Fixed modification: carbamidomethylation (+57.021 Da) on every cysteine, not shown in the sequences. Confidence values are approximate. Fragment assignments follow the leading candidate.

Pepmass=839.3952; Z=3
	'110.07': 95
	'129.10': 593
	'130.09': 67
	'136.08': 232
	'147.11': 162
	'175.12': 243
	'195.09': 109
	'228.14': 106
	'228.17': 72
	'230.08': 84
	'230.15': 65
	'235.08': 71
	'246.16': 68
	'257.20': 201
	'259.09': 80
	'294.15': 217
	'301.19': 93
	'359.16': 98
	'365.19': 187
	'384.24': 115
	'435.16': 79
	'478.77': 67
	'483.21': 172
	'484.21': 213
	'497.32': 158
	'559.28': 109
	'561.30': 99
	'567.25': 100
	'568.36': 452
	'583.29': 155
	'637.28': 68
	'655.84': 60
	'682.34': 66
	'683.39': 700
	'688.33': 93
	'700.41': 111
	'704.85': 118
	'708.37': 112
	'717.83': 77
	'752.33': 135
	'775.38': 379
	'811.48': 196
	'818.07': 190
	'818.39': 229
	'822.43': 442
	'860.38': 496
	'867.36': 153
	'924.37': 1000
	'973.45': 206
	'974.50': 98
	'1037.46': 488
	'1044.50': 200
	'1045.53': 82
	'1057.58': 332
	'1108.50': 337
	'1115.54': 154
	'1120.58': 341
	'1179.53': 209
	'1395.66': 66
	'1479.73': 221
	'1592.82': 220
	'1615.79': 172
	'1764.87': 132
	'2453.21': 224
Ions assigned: y1 +K = 147.11, y2 +M(+15.99) = 294.15, y3 +A = 365.19, y5 +SD = 567.25, y7 +AN = 752.33, y8 +D = 867.36, y9 +G = 924.37, y10 +L = 1037.46, y11 +A = 1108.50, y12 +A = 1179.53, b3 +RVQ = 384.24, b4 +L = 497.32, b5 +A = 568.36, b6 +D = 683.39, b7 +K = 811.48, b9++ +YM(+15.99) = 561.30, b12++ +SEA = 704.85, b13 +A = 1479.73, b14 +L = 1592.82, b16 +GD = 1764.87, y1-H2O = 129.10, y1-NH3 = 130.09, y2-CH4SO = 230.15, y3-CH4SO = 301.19, y7-CH4SO = 688.33, y9-CH4SO = 860.38, y11-CH4SO = 1044.50, y12-CH4SO = 1115.54, b8-H2O++ = 478.77, b9-CH4SO = 1057.58, prec-CH4SO+++ = 818.07, int. VQ = 228.14, int. M(+15.99)S = 235.08, int. SEAA = 359.16, int. M(+15.99)SEA = 435.16, Y immonium = 136.08
Best hit: RVQLADKYM(+15.99)SEAALGDANSDAM(+15.99)K
Chance of being right: 99%
Next best: none close
PTMs: oxidation on M9 and oxidation on M22 | Intensity explained: 66% | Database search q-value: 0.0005 | Neutral mass: 2515.164 Da

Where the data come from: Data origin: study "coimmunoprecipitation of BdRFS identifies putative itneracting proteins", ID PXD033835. The biological source of the sample is Brachypodium distachyon. enzyme=trypsin. Recorded on Q Exactive HF. Peaks come from MaxQuant's processed lists, in which most multiply charged fragments are given as 1+.